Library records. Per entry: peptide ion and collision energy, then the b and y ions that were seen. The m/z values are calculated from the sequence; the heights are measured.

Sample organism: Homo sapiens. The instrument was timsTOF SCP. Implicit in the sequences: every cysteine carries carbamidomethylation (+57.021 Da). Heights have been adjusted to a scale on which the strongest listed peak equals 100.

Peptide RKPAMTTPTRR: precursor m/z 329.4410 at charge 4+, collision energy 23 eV
  mz[265.16]=70 [y4++]
  mz[285.20]=31 [b2]
  mz[292.67]=100 [b5++]
  mz[315.69]=50 [y5++]
  mz[331.22]=54 [y2]
  mz[343.19]=69 [b6++]
  mz[366.21]=95 [y6++]
  mz[431.73]=63 [y7++]
  mz[432.27]=28 [y3]
  mz[453.29]=41 [b4]
  mz[467.25]=87 [y8++]
  mz[515.78]=94 [y9++]
  mz[529.32]=63 [y4]
  mz[584.33]=39 [b5]
  mz[630.37]=43 [y5]
  mz[731.42]=17 [y6]

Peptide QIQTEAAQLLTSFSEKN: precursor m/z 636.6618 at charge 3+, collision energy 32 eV
  mz[261.16]=54 [y2]
  mz[370.21]=52 [b3]
  mz[463.23]=32 [y8++]
  mz[471.26]=32 [b4]
  mz[477.23]=54 [y4]
  mz[600.30]=27 [b5]
  mz[624.30]=53 [y5]
  mz[671.34]=25 [b6]
  mz[711.33]=53 [y6]
  mz[742.37]=100 [b7]
  mz[812.38]=50 [y7]
  mz[870.43]=24 [b8]
  mz[925.46]=9 [y8]
  mz[983.52]=47 [b9]
  mz[1038.55]=30 [y9]

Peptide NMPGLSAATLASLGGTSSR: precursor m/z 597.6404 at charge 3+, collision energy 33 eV
  mz[349.18]=67 [y3]
  mz[507.25]=100 [y5]
  mz[564.27]=74 [y6]
  mz[671.32]=66 [b7]
  mz[677.36]=75 [y7]
  mz[742.36]=70 [b8]
  mz[764.39]=35 [y8]
  mz[835.43]=54 [y9]

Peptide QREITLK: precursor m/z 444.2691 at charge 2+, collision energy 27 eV
  mz[260.20]=80 [y2]
  mz[361.24]=68 [y3]
  mz[414.21]=55 [b3]
  mz[474.33]=62 [y4]
  mz[527.29]=98 [b4]
  mz[603.37]=54 [y5]
  mz[628.34]=100 [b5]
  mz[741.43]=52 [b6]
  mz[759.47]=91 [y6]

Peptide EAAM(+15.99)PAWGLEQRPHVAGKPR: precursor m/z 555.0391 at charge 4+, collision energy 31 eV
  mz[272.12]=67 [b3]
  mz[272.17]=33 [y2]
  mz[419.16]=41 [b4]
  mz[431.26]=41 [y8++]
  mz[457.29]=45 [y4]
  mz[528.33]=54 [y5]
  mz[573.34]=71 [y10++]
  mz[637.86]=46 [y11++]
  mz[694.40]=39 [y12++]
  mz[722.91]=68 [y13++]
  mz[815.95]=47 [y14++]
  mz[845.41]=25 [b15++]
  mz[851.47]=100 [y15++]
  mz[861.51]=40 [y8]
  mz[899.99]=44 [y16++]

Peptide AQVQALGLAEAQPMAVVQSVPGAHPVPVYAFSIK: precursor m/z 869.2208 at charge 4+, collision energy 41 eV
  mz[414.24]=100 [y7++]
  mz[494.30]=54 [y4]
  mz[512.30]=45 [y9++]
  mz[611.35]=72 [b6]
  mz[741.91]=40 [y14++]
  mz[852.49]=35 [b9]
  mz[924.52]=22 [y8]
  mz[948.52]=5 [y18++]
  mz[981.54]=71 [b10]
  mz[1033.58]=72 [y20++]
  mz[1120.64]=34 [y10]
  mz[1147.62]=52 [y22++]

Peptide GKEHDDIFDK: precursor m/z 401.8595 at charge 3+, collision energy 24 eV
  mz[341.64]=100 [b6++]
  mz[398.19]=94 [b7++]
  mz[409.21]=60 [y3]
  mz[471.72]=58 [b8++]
  mz[509.73]=51 [y8++]
  mz[522.29]=35 [y4]
  mz[567.25]=30 [b5]
  mz[637.32]=23 [y5]
  mz[682.28]=52 [b6]
  mz[752.35]=45 [y6]
  mz[795.36]=32 [b7]
  mz[1018.45]=5 [y8]

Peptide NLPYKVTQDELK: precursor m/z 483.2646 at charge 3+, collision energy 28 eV
  mz[260.20]=32 [y2]
  mz[389.24]=15 [y3]
  mz[416.72]=47 [y7++]
  mz[480.77]=64 [y8++]
  mz[504.27]=53 [y4]
  mz[562.30]=30 [y9++]
  mz[610.83]=100 [y10++]
  mz[632.33]=25 [y5]
  mz[715.41]=23 [b6]
  mz[733.37]=37 [y6]
  mz[832.44]=71 [y7]
  mz[960.54]=35 [y8]
  mz[1059.55]=32 [b9]
  mz[1123.60]=26 [y9]